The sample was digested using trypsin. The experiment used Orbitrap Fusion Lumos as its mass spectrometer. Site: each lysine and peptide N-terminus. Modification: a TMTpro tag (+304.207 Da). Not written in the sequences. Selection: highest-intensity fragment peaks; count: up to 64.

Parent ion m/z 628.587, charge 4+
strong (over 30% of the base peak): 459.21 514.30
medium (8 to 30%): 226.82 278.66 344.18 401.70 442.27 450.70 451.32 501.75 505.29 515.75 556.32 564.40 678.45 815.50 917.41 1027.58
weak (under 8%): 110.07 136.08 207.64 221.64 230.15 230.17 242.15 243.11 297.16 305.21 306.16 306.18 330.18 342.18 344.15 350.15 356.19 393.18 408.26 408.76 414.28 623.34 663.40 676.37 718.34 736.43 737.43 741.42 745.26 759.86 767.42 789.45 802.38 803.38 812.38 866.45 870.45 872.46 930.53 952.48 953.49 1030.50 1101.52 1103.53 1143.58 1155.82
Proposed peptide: HNMDDILQNVPN(deam)HNIK
Est. probability: 0.99
Modified residues: deamidation on N12 | Molecular formula: C96[13C]14H177N27[15N]4O33S | Explained intensity: 77% | Cleavages seen: 13 of 15 | Observed mass: 2510.319 Da | Order not shown by the fragments: Q8-V10
Labelled peaks: {"451.32": "y1", "564.40": "y2", "678.45": "y3", "815.50": "y4", "408.26": "y4(2+)", "930.53": "y5", "1027.58": "y6", "514.30": "y6(2+)", "741.42": "y10(2+)", "442.27": "b1", "221.64": "b1(2+)", "556.32": "b2", "278.66": "b2(2+)", "344.18": "b3(2+)", "802.38": "b4", "401.70": "b4(2+)", "917.41": "b5", "459.21": "b5(2+)", "1030.50": "b6", "515.75": "b6(2+)", "1143.58": "b7", "676.37": "y9-NH3(2+)", "789.45": "y11-NH3(2+)", "393.18": "b4-NH3(2+)", "450.70": "b5-NH3(2+)", "414.28": "a1", "242.15": "int LQ", "243.11": "int QN", "342.18": "int QNV", "344.15": "int DDI", "350.15": "int PN(deam)H", "356.19": "int LQN", "110.07": "immonium H", "305.21": "intact tag", "408.76": "y4(2+) M+1"}